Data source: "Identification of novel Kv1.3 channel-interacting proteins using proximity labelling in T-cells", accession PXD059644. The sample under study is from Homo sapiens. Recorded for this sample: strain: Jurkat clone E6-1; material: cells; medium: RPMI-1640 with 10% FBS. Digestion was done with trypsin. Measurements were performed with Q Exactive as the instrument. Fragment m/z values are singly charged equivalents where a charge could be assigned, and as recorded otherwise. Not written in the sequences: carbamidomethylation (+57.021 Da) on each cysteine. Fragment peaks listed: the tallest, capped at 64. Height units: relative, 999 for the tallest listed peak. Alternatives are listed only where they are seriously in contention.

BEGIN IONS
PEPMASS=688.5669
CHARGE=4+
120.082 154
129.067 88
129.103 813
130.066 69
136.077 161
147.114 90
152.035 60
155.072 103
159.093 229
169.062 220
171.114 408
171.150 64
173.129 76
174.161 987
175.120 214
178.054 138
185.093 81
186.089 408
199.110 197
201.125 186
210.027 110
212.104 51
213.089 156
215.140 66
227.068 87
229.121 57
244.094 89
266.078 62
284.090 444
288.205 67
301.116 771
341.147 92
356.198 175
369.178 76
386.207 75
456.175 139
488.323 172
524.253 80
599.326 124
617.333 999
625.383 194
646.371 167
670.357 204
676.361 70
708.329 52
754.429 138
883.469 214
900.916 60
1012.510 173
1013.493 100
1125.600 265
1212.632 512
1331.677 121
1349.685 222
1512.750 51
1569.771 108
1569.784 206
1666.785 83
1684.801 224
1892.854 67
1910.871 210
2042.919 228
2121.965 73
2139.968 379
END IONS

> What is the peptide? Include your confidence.
GQDLPTPDQDN[Deamidated]GYHSLEEEHSLLR (0.90)

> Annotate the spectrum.
136.077: imm. Y; 169.062: b2-NH3; 171.114: int PT-CO; 173.129: int SL-CO; 175.120: y1; 185.093: int PD-CO; 186.089: b2; 199.110: int PT; 201.125: int SL; 213.089: int PD; 229.121: int DL; 244.094: int QD; 284.090: b3-NH3; 288.205: y2; 301.116: b3; 341.147: int PDQ; 456.175: int PDQD; 488.323: y4; 625.383: y5; 754.429: y6; 883.469: y7; 1012.510: y8; 1125.600: y9; 1212.632: y10; 1331.677: y11-H2O; 1349.685: y11; 1512.750: y12; 1569.771: y13; 1666.785: y14-H2O; 1684.801: y14; 1910.871: y16-NH3; 2042.919: y17; 2121.965: y18-H2O; 2139.968: y18

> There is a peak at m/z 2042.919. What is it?
m/z 2042.919 is y17: the last 17 residues (DQDNGYHSLEEEHSLLR), charge 1+.